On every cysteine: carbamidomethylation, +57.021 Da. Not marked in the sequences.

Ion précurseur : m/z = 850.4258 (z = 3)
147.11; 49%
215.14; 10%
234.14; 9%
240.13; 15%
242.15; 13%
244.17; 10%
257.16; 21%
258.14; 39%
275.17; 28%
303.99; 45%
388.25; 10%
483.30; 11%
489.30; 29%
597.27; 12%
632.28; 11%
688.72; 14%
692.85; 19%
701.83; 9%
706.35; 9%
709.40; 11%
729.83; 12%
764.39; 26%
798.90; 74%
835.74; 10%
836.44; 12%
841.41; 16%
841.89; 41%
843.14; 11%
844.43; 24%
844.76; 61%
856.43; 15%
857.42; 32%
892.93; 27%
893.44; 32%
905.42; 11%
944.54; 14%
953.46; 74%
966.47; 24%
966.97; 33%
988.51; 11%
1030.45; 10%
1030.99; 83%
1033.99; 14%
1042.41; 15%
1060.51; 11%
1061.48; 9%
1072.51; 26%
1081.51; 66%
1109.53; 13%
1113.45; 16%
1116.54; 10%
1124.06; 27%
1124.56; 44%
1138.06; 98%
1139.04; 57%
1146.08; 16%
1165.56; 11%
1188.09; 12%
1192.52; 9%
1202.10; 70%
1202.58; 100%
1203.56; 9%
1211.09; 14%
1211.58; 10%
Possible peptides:
#1 AAALRPEEDGAFRP[Oxidation]SEAFETLQK	moderate
Precursor neutral mass: 2548.256 Da
Fragment annotation:
147.11  y1
215.14  int TL
242.15  b5++
257.16  y2-H2O
258.14  y2-NH3
275.17  y2
388.25  y3
483.30  b5
489.30  y4
692.85  b13++
709.40  b7
798.90  y14++
836.44  y7
844.43  prec-H2O+++
844.76  prec-NH3+++
856.43  y15++
857.42  b16++
892.93  b17++
893.44  b17++ isotope
953.46  b9
966.47  b18++
966.97  b18++ isotope
1030.99  b19++
1033.99  y18++
1072.51  b20-H2O++
1081.51  b11
1138.06  b21++
1165.56  y10
1202.10  b22++
1211.58  b12-NH3

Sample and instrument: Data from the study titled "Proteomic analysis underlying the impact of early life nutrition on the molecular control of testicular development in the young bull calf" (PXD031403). Origin (species): Bos taurus. For digestion, trypsin was used. How were the spectra acquired? On Q Exactive, using HCD.